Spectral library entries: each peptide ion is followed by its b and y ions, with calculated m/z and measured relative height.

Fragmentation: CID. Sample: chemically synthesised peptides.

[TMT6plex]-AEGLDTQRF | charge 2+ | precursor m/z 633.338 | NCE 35
{301.207, 5} "b1"
{322.187, 1} "y2"
{430.250, 14} "b2"
{450.246, 2} "y3"
{487.271, 4} "b3"
{550.799, 24} "b8^2"
{551.294, 100} "y4"
{600.355, 11} "b4"
{666.321, 2} "y5"
{715.382, 99} "b5"
{816.430, 6} "b6"
{836.426, 15} "y7"
{944.489, 8} "b7"
{965.469, 6} "y8"

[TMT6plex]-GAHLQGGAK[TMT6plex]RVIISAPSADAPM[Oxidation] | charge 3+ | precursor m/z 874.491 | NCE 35
{263.106, 6} "y2"
{334.143, 1} "y3"
{639.888, 5} "b9^2"
{704.292, 2} "y7"
{717.938, 2} "b10^2"
{767.473, 2} "b11^2"
{824.015, 6} "b12^2"
{862.361, 1} "y9"
{880.557, 6} "b13^2"
{915.011, 5} "y16^2"
{924.073, 6} "b14^2"
{959.591, 18} "b15^2"
{1051.634, 2} "b17^2"
{1087.152, 7} "b18^2"
{1088.529, 1} "y11"
{1144.666, 67} "b19^2"
{1180.184, 100} "b20^2"

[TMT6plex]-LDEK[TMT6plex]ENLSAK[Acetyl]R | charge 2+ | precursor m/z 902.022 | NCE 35
{343.254, 6} "b1"
{345.224, 2} "y2"
{365.714, 1} "y6^2"
{416.262, 3} "y3"
{458.281, 34} "b2"
{503.294, 7} "y4"
{537.316, 4} "b5^2"
{587.324, 10} "b3"
{594.337, 5} "b6^2"
{608.864, 62} "y8^2"
{616.378, 7} "y5"
{650.879, 6} "b7^2"
{673.385, 100} "y9^2"
{694.395, 6} "b8^2"
{730.421, 48} "y6"
{814.967, 30} "b10^2"
{859.463, 8} "y7"
{944.582, 7} "b4"
{1073.624, 22} "b5"
{1187.667, 11} "b6"
{1216.721, 15} "y8"
{1300.751, 9} "b7"
{1345.764, 25} "y9"
{1387.783, 4} "b8"
{1458.820, 5} "b9"
{1460.791, 11} "y10"
{1628.926, 19} "b10"

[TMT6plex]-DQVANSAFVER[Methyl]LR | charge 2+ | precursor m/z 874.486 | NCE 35
{345.197, 6} "b1"
{458.320, 5} "y3"
{473.256, 4} "b2"
{553.309, 1} "y9^2"
{572.324, 4} "b3"
{587.362, 2} "y4"
{638.362, 2} "y11^2"
{643.361, 3} "b4"
{686.431, 2} "y5"
{702.391, 100} "y12^2"
{730.888, 3} "b11^2"
{757.404, 4} "b5"
{787.430, 11} "b12^2"
{833.499, 4} "y6"
{844.436, 23} "b6"
{904.536, 1} "y7"
{915.473, 3} "b7"
{991.568, 3} "y8"
{1062.542, 5} "b8"
{1105.611, 1} "y9"
{1161.610, 3} "b9"
{1176.648, 2} "y10"
{1275.717, 1} "y11"
{1290.653, 9} "b10"
{1403.775, 2} "y12"
{1573.854, 2} "b12"

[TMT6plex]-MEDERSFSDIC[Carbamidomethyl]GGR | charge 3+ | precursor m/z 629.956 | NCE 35
{289.162, 1} "y3"
{361.211, 1} "b1"
{445.716, 3} "b5^2"
{449.193, 3} "y4"
{489.232, 4} "b6^2"
{490.253, 4} "b2"
{562.277, 35} "y5"
{577.772, 19} "y10^2"
{605.280, 93} "b3"
{606.282, 21} "b8^2"
{642.294, 100} "y11^2"
{663.795, 20} "b9^2"
{677.304, 2} "y6"
{699.807, 4} "y12^2"
{720.337, 2} "b10^2"
{734.323, 4} "b4"
{764.336, 5} "y7"
{800.353, 2} "b11^2"
{828.863, 2} "b12^2"
{857.374, 5} "b13^2"
{911.404, 2} "y8"
{998.436, 5} "y9"

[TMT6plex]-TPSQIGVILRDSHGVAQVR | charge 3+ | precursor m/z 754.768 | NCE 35
{286.679, 4} "y5^2"
{331.218, 8} "b1"
{383.720, 2} "y7^2"
{402.246, 1} "y3"
{427.236, 2} "y8^2"
{473.283, 4} "y4"
{484.749, 1} "y9^2"
{515.303, 2} "b3"
{562.800, 1} "y10^2"
{572.352, 3} "y5"
{619.342, 2} "y11^2"
{629.373, 9} "y6"
{643.361, 10} "b4"
{647.906, 12} "b10^2"
{675.884, 9} "y12^2"
{705.419, 41} "b11^2"
{725.418, 4} "y13^2"
{766.432, 7} "y7"
{810.471, 4} "y15^2"
{813.467, 7} "b6"
{817.465, 8} "b13^2"
{845.976, 5} "b14^2"
{853.464, 29} "y8"
{874.500, 4} "y16^2"
{895.510, 11} "b15^2"
{912.535, 8} "b7"
{918.016, 5} "y17^2"
{931.028, 7} "b16^2"
{966.542, 100} "y18^2"
{968.491, 13} "y9"
{995.058, 19} "b17^2"
{1025.619, 5} "b8"
{1044.592, 17} "b18^2"
{1138.703, 2} "b9"
{1237.676, 1} "y11"
{1350.760, 1} "y12"

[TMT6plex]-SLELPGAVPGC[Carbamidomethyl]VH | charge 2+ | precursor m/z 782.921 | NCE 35
{255.145, 1} "y2"
{317.202, 2} "b1"
{415.176, 4} "y3"
{430.286, 3} "b2"
{472.197, 2} "y4"
{559.329, 13} "b3"
{568.282, 2} "y11^2"
{569.250, 76} "y5"
{668.318, 6} "y6"
{672.413, 29} "b4"
{739.356, 5} "y7"
{826.487, 2} "b6"
{893.430, 13} "y9"
{897.524, 19} "b7"
{996.593, 100} "b8"
{1006.514, 4} "y10"
{1135.556, 3} "y11"
{1150.667, 1} "b10"
{1248.641, 1} "y12"
{1310.698, 4} "b11"
{1409.766, 12} "b12"

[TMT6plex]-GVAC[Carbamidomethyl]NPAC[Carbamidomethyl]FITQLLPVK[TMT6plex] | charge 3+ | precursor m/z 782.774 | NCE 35
{343.244, 2} "y4^2"
{376.276, 7} "y1"
{457.297, 1} "b3"
{475.344, 1} "y2"
{514.339, 1} "y7^2"
{570.881, 2} "y8^2"
{572.397, 100} "y3"
{685.481, 18} "y4"
{724.431, 1} "y10^2"
{731.371, 3} "b5"
{759.949, 3} "y11^2"
{798.565, 4} "y5"
{1027.671, 1} "y7"
{1059.491, 2} "b8"
{1206.560, 1} "b9"
{1319.644, 2} "b10"

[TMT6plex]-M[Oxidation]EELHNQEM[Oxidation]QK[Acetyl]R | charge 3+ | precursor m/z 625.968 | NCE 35
{345.224, 14} "y2"
{377.206, 3} "b1"
{439.213, 4} "y6^2"
{443.221, 99} "b5^2"
{473.283, 19} "y3"
{496.235, 32} "y7^2"
{500.242, 48} "b6^2"
{506.248, 17} "b2"
{564.271, 85} "b7^2"
{620.318, 36} "y4"
{621.306, 5} "y9^2"
{628.793, 8} "b8^2"
{635.291, 100} "b3"
{685.828, 47} "y10^2"
{702.310, 17} "b9^2"
{748.375, 76} "b4"
{749.361, 88} "y5"
{750.349, 49} "y11^2"
{766.340, 6} "b10^2"
{851.392, 26} "b11^2"
{877.420, 47} "y6"
{885.434, 33} "b5"
{991.463, 90} "y7"
{999.477, 2} "b6"
{1128.521, 2} "y8"